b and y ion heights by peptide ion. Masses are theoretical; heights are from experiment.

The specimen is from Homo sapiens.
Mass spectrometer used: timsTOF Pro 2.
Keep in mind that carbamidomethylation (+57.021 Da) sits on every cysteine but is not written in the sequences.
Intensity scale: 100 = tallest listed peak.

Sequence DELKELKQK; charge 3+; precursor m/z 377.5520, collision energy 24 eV
[258.679, 79] y4(2+); [387.248, 100] y6(2+); [403.266, 31] y3; [443.790, 69] y7(2+); [508.311, 71] y8(2+); [516.350, 9] y4; [615.298, 69] b5; [645.393, 57] y5
[773.488, 44] y6

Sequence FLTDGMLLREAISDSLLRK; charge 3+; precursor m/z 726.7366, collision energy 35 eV
[261.160, 47] b2; [409.740, 100] y7(2+); [477.234, 54] b4; [616.414, 18] y5; [624.326, 47] b11(2+); [700.915, 60] y12(2+); [731.441, 49] y6; [778.380, 49] b7
[781.898, 57] b14(2+); [818.473, 35] y7; [851.488, 25] y15(2+); [909.001, 37] y16(2+); [931.557, 48] y8; [959.525, 35] y17(2+); [1016.067, 38] y18(2+); [1016.548, 71] b18(2+)
[1131.637, 36] y10

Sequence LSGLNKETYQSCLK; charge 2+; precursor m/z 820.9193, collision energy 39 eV
[507.260, 100] y4; [635.318, 41] y5; [742.409, 79] b7; [798.381, 45] y6; [899.429, 65] y7; [1006.520, 27] b9; [1028.472, 47] y8; [1156.567, 70] y9
[1270.610, 41] y10

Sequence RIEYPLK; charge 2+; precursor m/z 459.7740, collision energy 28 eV
[260.197, 23] y2; [357.250, 19] y3; [399.235, 55] b3; [520.313, 13] y4; [562.298, 100] b4; [649.356, 14] y5; [659.351, 12] b5; [762.440, 10] y6
[772.435, 50] b6

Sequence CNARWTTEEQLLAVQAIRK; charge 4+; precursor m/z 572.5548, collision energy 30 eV
[251.613, 86] b4(2+); [393.253, 68] y7(2+); [416.298, 36] y3; [449.795, 67] y8(2+); [487.335, 11] y4; [502.219, 69] b4; [506.337, 100] y9(2+); [570.367, 29] y10(2+)
[574.743, 65] b9(2+); [615.394, 59] y5; [634.888, 13] y11(2+); [638.772, 71] b10(2+); [688.298, 21] b5; [695.314, 62] b11(2+); [714.462, 61] y6; [749.933, 33] y13(2+)
[751.856, 58] b12(2+); [785.499, 41] y7; [789.346, 44] b6; [800.457, 74] y14(2+); [890.394, 56] b7; [893.497, 76] y15(2+); [898.583, 41] y8; [1011.667, 34] y9
[1019.436, 70] b8; [1139.726, 39] y10; [1148.479, 39] b9; [1268.769, 50] y11; [1276.537, 55] b10

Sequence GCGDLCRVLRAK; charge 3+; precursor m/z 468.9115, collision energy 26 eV
[218.059, 2] b2; [371.756, 3] y6(2+); [374.251, 3] y3; [390.108, 2] b4; [451.771, 6] y7(2+); [487.335, 4] y4; [508.313, 16] y8(2+); [565.827, 14] y9(2+)
[586.404, 2] y5; [594.292, 1] b10(2+); [594.338, 100] y10(2+); [674.353, 2] y11(2+)

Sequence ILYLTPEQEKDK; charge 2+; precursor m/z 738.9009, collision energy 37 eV
[227.175, 23] b2; [390.235, 43] y3; [390.239, 30] b3; [503.323, 10] b4; [519.277, 17] y4; [604.370, 17] b5; [647.336, 18] y5; [776.378, 9] y6
[873.431, 100] y7; [958.524, 13] b8; [974.479, 60] y8; [1087.563, 24] y9; [1087.567, 32] b9; [1215.662, 11] b10; [1250.626, 24] y10; [1363.710, 8] y11

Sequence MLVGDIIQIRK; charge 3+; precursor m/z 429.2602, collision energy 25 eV
[344.200, 47] b3; [385.766, 59] y6(2+); [416.298, 52] y3; [471.790, 100] y8(2+); [521.324, 99] y9(2+); [544.357, 49] y4; [577.866, 49] y10(2+); [629.333, 28] b6
[657.441, 90] y5; [770.525, 26] y6; [885.552, 31] y7; [942.573, 37] y8

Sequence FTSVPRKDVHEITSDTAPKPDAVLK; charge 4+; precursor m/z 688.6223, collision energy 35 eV
[434.269, 95] y8(2+); [584.317, 84] b10(2+); [642.382, 70] y6; [648.838, 51] b11(2+); [671.864, 84] y13(2+); [688.378, 71] b6; [705.380, 84] b12(2+); [856.934, 55] b15(2+)
[867.530, 52] y8; [907.458, 100] b16(2+); [931.500, 67] b8; [938.567, 43] y9; [942.976, 90] b17(2+); [1030.568, 39] b9; [1241.674, 67] y12; [1246.643, 78] b23(2+)

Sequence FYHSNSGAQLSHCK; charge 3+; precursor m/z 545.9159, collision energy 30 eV
[307.143, 52] y2; [444.202, 67] y3; [448.198, 60] b3; [450.721, 52] y8(2+); [494.237, 23] y9(2+); [496.715, 45] b9(2+); [531.234, 100] y4; [594.775, 52] y11(2+)
[644.318, 51] y5; [649.273, 44] b5; [663.304, 36] y12(2+); [744.836, 30] y13(2+); [772.377, 29] y6; [793.326, 34] b7; [843.414, 31] y7; [864.363, 42] b8
[900.436, 41] y8; [987.468, 35] y9; [992.422, 33] b9; [1101.511, 36] y10; [1105.506, 74] b10